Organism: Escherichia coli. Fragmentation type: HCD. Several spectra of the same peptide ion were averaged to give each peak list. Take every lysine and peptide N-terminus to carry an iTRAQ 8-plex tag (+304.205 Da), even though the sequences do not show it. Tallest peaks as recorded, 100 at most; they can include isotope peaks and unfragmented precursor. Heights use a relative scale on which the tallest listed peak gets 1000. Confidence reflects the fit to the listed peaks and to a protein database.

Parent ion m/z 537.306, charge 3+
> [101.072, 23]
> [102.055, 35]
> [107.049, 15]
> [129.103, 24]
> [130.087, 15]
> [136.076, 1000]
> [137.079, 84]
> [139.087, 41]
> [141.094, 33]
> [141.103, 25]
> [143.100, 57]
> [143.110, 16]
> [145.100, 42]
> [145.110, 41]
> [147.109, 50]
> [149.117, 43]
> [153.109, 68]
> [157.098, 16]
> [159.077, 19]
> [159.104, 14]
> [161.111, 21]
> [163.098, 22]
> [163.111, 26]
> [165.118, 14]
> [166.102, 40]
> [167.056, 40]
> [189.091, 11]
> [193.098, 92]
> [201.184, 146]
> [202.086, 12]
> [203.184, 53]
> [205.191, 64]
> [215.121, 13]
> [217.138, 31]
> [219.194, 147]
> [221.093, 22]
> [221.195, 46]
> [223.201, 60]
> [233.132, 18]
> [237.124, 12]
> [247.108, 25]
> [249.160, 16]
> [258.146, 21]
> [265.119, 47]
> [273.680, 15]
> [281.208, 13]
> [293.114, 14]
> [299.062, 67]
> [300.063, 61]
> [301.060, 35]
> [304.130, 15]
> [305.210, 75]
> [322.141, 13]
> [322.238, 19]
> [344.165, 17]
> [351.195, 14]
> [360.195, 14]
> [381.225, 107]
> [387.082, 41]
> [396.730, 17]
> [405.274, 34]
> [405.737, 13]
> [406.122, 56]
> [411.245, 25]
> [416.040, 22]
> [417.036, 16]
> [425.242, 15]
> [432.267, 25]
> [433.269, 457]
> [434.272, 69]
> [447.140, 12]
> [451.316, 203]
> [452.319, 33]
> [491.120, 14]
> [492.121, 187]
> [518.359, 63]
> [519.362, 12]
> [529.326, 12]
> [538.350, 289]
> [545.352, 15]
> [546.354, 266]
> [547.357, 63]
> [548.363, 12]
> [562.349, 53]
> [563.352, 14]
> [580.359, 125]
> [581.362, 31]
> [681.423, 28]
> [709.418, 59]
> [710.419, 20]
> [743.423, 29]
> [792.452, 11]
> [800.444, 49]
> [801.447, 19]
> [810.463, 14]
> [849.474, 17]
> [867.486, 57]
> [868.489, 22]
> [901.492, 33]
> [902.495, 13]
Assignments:
mz,ion
451.316,y1+ +K
580.359,y2+ +E
743.423,y3+ +Y
800.444,y4+ +G
901.492,y5+ +T
433.269,b1+ +Q
546.354,b2+ +L
709.418,b3+ +Y
810.463,b4+ +T
867.486,b5+ +G
562.349,y2-H2O+
529.326,b2-NH3+
792.452,b4-H2O+
849.474,b5-H2O+
405.274,a1+
518.359,a2+
681.423,a3+
159.077,int TG
193.098,int GY-CO
221.093,int GY
237.124,int YT-CO
247.108,int YT-H2O
265.119,int YT
293.114,int YE
304.130,int YTG-H2O
322.141,int YTG
101.072,Q immonium
102.055,E immonium
136.076,Y immonium
305.210,tag ion
137.079,Y immonium isotope
434.272,b1+ isotope
452.319,y1+ isotope
519.362,a2+ isotope
547.357,b2+ isotope
548.363,b2+ 2nd isotope
563.352,y2-H2O+ isotope
581.362,y2+ isotope
710.419,b3+ isotope
801.447,y4+ isotope
868.489,b5+ isotope
902.495,y5+ isotope
Rank 1: QLYTGYEK - high, 99%
Modifications: only the fixed ones; Theoretical neutral mass: 1608.8973 Da; Bond coverage: 7 of 7